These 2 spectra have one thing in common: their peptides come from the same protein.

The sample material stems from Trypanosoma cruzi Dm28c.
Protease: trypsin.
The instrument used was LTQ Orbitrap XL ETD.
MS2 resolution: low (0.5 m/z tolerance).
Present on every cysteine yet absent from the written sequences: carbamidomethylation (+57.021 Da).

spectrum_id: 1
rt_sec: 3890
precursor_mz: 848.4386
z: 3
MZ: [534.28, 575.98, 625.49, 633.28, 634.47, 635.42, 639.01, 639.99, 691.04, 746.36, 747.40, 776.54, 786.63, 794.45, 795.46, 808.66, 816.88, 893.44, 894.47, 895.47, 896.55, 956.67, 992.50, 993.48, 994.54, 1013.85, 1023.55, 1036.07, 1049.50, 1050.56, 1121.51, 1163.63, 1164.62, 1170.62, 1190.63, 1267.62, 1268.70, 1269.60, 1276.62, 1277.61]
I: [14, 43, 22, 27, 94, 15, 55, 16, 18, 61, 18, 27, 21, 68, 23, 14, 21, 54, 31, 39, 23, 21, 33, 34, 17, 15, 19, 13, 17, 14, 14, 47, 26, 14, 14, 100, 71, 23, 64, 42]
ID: (-17.03)-QNHGNVLFVGNLPFQTPWQHVK
Confidence: 99%
Could also be: none
Ion assignments: 534.28 is b5, 633.28 is b6, 634.47 is y10^2, 639.01 is b12^2, 691.04 is y11^2, 746.36 is b7, 747.40 is b7 isotope, 776.54 is y13^2, 794.45 is y6, 795.46 is y6 isotope, 893.44 is b8, 894.47 is b8 isotope, 895.47 is y7, 896.55 is y7 isotope, 992.50 is b9, 1023.55 is y8, 1049.50 is b10, 1050.56 is b10 isotope, 1163.63 is b11, 1164.62 is b11 isotope, 1170.62 is y9, 1267.62 is y10, 1268.70 is y10 isotope, 1276.62 is b12, 1277.61 is b12 isotope

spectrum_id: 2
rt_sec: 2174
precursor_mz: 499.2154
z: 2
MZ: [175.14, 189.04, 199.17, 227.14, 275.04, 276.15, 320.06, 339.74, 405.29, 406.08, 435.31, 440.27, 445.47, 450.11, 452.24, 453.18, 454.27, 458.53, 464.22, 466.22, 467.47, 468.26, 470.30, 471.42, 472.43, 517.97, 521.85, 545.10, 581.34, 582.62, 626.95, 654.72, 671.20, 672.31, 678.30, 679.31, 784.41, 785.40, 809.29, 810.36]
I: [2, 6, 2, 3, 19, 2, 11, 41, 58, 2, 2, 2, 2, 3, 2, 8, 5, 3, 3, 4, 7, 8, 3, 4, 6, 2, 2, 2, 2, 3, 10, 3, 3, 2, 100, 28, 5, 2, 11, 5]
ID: GMMPQYDR
Confidence: 99%
Could also be: none
Ion assignments: 175.14 is y1, 189.04 is b2, 320.06 is b3, 339.74 is y5^2, 405.29 is y6^2, 453.18 is y3, 545.10 is b5, 581.34 is y4, 678.30 is y5, 679.31 is y5 isotope, 809.29 is y6, 810.36 is y6 isotope

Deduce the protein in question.
RNA-binding protein (TCDM_03380, V5BNY3).

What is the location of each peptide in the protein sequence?
QNHGNVLFVGNLPFQTPWQHVK (22-43), GMMPQYDR (113-120).

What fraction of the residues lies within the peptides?
The peptides cover 30 of the 276 residues, i.e. 11%.